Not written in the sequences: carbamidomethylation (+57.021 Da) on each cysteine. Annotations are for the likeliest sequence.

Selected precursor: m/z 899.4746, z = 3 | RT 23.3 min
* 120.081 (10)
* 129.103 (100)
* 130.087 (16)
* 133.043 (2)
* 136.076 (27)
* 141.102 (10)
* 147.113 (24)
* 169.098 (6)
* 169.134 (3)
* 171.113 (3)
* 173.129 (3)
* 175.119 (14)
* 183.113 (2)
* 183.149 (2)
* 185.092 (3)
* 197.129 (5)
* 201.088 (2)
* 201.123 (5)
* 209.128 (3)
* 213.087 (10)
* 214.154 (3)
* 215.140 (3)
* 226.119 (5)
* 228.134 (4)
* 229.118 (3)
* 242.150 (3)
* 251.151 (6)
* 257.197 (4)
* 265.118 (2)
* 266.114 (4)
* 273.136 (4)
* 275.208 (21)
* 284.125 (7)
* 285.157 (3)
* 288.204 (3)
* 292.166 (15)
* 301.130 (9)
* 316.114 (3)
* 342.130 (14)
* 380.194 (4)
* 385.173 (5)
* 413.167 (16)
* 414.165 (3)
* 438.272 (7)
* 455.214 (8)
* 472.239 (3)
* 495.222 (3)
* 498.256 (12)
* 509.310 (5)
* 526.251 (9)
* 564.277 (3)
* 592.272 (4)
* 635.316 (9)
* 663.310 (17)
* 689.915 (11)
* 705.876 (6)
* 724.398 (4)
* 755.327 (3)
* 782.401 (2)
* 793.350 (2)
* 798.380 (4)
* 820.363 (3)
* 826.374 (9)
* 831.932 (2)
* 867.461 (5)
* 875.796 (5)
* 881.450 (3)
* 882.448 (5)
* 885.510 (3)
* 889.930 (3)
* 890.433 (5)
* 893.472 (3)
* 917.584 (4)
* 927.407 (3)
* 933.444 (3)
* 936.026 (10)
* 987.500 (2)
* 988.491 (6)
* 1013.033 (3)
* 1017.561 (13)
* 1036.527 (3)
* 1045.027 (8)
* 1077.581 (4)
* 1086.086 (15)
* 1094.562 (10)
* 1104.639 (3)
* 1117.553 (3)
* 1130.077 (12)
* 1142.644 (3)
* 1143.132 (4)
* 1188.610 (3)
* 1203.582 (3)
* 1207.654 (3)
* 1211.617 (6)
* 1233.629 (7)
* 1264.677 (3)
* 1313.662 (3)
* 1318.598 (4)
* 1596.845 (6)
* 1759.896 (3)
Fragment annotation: 147.11 y1+ +K; 275.21 y2+ +K; 438.27 y3+ +Y; 509.31 y4+ +A; 917.58 y8+; 689.92 y12++; 885.51 y15++ +YLD; 936.03 y16++ +T; 1017.56 y17++ +Y; 1086.09 y18++ +H; 1264.68 y21++ +DEL; 875.80 y22+++ +P; 169.10 b2+ +AP; 284.13 b3+ +D; 413.17 b4+ +E; 526.25 b5+ +L; 663.31 b6+ +H; 826.37 b7+ +Y; 1203.58 b10+ +TYL; 1318.60 b11+ +D; 890.43 b15++; 988.49 b17++ +PV; 1045.03 b18++ +I; 1094.56 b19++ +V; 1130.08 b20++ +A; 1211.62 b21++ +Y; 129.10 y1-H2O+; 130.09 y1-NH3+; 257.20 y2-H2O+; 1077.58 y18-NH3++; 266.11 b3-H2O+; 455.21 b8-H2O++; 141.10 a2+; 385.17 a4+; 498.26 a5+; 635.32 a6+; 798.38 a7+; 893.47 precursor-H2O+++; 169.13 internal-PV-CO; 171.11 internal-VA; 185.09 internal-PD-CO; 197.13 internal-PV; 201.12 internal-LD-CO; 213.09 internal-PD; 229.12 internal-LD; 251.15 internal-LH; 265.12 internal-YT; 273.14 internal-HY-CO; 292.17 internal-YK; 301.13 internal-HY; 342.13 internal-PDE; 380.19 internal-ELH; 495.22 internal-DELH; 592.27 internal-PDELH; 120.08 F immonium; 136.08 Y immonium
Call: APDELHYTYLDTFGRPVIVAYKK
How sure: 99%
PTMs: none | Chemical formula: C127H190N30O35 | Error: +0.4 ppm | Explained intensity: 78% | Bonds covered: 17 of 22 | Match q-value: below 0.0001 | Source protein: Dolichyl-diphosphooligosaccharide--protein glycosyltransferase subunit 1 (RPN1, P04843) | Location: 392-414 | Organism: Homo sapiens

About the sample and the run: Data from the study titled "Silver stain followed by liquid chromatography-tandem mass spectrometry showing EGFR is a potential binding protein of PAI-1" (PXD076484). Organism(s): Homo sapiens. Conditions of this sample: strain: Panc-1; material: pancreatic ductal adenocarcinoma cells; treatment: pull-down with bait Flag-PAI-1; extract: anti-Flag immunoprecipitate. Digestion protease: trypsin. The instrument in this experiment was Q Exactive Plus; ions were fragmented by HCD.